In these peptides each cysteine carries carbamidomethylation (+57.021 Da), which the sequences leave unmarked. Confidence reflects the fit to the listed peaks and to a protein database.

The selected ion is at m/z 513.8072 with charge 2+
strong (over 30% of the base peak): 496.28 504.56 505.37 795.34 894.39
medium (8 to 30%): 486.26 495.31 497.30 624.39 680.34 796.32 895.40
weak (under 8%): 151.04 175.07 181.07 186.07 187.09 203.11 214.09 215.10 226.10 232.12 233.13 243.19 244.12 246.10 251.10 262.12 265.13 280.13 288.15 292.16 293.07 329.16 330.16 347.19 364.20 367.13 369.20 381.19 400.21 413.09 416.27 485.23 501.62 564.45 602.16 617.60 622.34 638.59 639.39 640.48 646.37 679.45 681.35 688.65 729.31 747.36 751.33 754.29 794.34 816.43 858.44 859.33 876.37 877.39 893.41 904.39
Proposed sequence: K[Label:2H(4)]VDWLTEK[Label:2H(4)]
Reliability: 99%
PTMs: a SILAC label on K1 and a SILAC label on K8
Backbone bonds with an ion: 5 of 7
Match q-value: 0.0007
Fragment ions: b2-17 at 215.10; y2-18 at 262.12; y2 at 280.13; b3-18 at 329.16; b3 at 347.19; y3-17 at 364.20; y3 at 381.19; p-18^2 at 504.56; b5 at 646.37; y5 at 680.34; y5+i at 681.35; b6 at 747.36; y6 at 795.34; y6+i at 796.32; b7-18 at 858.44; y7 at 894.39; y7+i at 895.40

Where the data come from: The sample was taken from Homo sapiens. Cleaved with trypsin. Recorded on LTQ Orbitrap Velos. Fragment tolerance: 0.5 m/z.